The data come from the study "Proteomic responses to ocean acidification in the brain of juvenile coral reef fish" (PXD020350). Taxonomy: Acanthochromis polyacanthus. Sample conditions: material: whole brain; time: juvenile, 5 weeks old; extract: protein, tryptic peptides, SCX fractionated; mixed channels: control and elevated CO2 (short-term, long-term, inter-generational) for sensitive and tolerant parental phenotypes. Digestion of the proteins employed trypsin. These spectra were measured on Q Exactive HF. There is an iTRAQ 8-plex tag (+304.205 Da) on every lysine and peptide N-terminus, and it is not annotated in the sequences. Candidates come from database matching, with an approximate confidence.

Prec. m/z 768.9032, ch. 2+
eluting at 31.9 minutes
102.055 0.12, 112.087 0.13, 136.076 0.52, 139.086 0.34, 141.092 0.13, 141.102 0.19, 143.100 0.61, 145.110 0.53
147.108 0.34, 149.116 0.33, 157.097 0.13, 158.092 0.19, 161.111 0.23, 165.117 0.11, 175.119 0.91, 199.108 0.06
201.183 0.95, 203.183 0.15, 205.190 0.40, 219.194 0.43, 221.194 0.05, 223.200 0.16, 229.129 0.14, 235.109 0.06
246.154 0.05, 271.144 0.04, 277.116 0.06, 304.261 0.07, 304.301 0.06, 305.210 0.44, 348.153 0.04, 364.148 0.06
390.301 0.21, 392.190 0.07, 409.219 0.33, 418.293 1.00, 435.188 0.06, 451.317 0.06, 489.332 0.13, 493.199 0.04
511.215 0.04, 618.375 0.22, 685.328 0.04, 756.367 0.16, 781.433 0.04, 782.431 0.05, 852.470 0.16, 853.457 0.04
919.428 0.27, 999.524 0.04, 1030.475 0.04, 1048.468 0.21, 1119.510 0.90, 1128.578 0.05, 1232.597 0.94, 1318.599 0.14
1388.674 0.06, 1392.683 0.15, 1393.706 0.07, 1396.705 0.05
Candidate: IAEYAFEYAR - confident, 99%
Mass error: -0.6 ppm
Share of listed intensity explained: 49%
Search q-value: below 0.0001
Observed mass: 1535.792 Da
Order taken from the database: F6-E7
Fragment ions:
Imm-E 102.055
Imm-R-NH3 112.087
Imm-Y 136.076
y(1)-NH3 158.092
y(1) 175.119
y(2)-NH3 229.129
int(YA) 235.109
y(2) 246.154
int(FE) 277.116
intact tag 305.210
int(AFE) 348.153
int(AEY) 364.148
a(1) 390.301
y(3)-NH3 392.190
y(3) 409.219
b(1) 418.293
int(AEYA) 435.188
b(2) 489.332
int(EYAF) 511.215
b(3) 618.375
y(5) 685.328
y(6) 756.367
b(4) 781.433
b(5) 852.470
y(7) 919.428
y(8)-H2O 1030.475
y(8) 1048.468
y(9) 1119.510
b(7) 1128.578